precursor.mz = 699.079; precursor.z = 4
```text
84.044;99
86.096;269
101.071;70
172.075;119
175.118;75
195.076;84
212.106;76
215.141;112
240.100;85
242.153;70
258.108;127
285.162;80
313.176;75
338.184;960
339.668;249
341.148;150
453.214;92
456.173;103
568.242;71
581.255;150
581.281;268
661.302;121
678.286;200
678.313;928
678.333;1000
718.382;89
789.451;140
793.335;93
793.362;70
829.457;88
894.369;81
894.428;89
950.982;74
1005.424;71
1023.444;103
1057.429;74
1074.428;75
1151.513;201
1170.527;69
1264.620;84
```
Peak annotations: 338.184: y2+, 678.313: y6+, 86.096: imm. L/I, 581.281: y5+, 339.668: y6++, 1151.513: y10+, 341.148: int(DPGA), 258.108: int(QE), 661.302: y6-NH3+, 172.075: b2+, 215.141: int(TL), 1023.444: y9+, 84.044: imm. E-H2O, 793.335: y7+, 453.214: y3+, 240.100: int(QE-H2O), 285.162: b3+, 175.118: y1+, 1074.428: b10+, 1057.429: b10-NH3+, 950.982: y17-H2O++, 1005.424: y9-H2O+, 101.071: imm. Q, 242.153: int(LQ), 1170.527: b11-NH3+
Suggested sequence: GNLGMNC(+57.02)QQALQTLIQETDPGADYR, probability 90%
Modifications: carbamidomethylation on C7
Formula: C115H185N35O42S2
Intensity explained: 66%
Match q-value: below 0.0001
From protein: Golgi apparatus protein 1 (GLG1, Q92896)
Species: Homo sapiens
Neutral mass: 2792.287 Da
Residues whose order the peaks leave open: G1-N2, G4-A10, L11-I15, E17-T18, G21-A22

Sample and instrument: organism=Homo sapiens. Sample details: material: induced pluripotent stem cells; strain: 32R1-P32. Proteolytic enzyme: trypsin. Note that the instrument was TripleTOF 5600.